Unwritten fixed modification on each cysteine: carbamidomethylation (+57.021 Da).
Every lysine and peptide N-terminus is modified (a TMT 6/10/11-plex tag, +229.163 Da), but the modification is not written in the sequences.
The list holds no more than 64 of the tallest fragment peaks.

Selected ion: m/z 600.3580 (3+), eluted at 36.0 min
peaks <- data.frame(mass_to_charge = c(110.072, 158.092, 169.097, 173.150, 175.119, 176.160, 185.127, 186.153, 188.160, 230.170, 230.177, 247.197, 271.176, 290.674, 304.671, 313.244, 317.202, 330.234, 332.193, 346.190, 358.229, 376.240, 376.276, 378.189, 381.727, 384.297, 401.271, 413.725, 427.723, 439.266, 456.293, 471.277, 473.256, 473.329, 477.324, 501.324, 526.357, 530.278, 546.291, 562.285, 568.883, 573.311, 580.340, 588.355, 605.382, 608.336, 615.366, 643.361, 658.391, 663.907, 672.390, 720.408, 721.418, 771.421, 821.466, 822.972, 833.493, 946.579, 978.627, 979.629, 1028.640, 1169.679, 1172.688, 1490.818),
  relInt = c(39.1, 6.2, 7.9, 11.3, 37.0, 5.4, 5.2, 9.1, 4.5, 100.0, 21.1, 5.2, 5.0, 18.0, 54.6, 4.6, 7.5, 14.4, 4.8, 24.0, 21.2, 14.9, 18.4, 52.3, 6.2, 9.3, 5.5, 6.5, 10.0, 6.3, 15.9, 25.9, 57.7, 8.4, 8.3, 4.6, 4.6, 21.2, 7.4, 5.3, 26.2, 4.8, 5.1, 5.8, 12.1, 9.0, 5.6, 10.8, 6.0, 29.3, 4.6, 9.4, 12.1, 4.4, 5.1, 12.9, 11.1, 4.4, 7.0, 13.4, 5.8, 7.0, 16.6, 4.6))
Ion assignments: 175.119 = y1+, 456.293 = y4+, 1028.640 = y7+, 663.907 = y10++, 721.418 = y11++, 358.229 = b1+, 473.256 = b2+, 530.278 = b3+, 643.361 = b4+, 771.421 = b5+, 672.390 = b8++, 158.092 = y1-NH3+, 271.176 = y2-NH3+, 439.266 = y4-NH3+, 330.234 = a1+, 615.366 = a4+, 526.357 = internal KPA, 230.170 = intact tag
Peptide candidates:
#1 QN[Deamidated]GIQTNKPALR	99%
Mass error: +3.1 ppm
Explained intensity: 39%
Backbone bonds with an ion: 7 of 11
Species: Homo sapiens
Observed mass: 1798.052 Da

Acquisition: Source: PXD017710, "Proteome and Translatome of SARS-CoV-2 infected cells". Sample source (organism): Homo sapiens. Recorded for this sample: run type: fraction series; material: cells; fraction: 7. The digest was prepared with trypsin. Instrument: Q Exactive HF (fragmentation by HCD).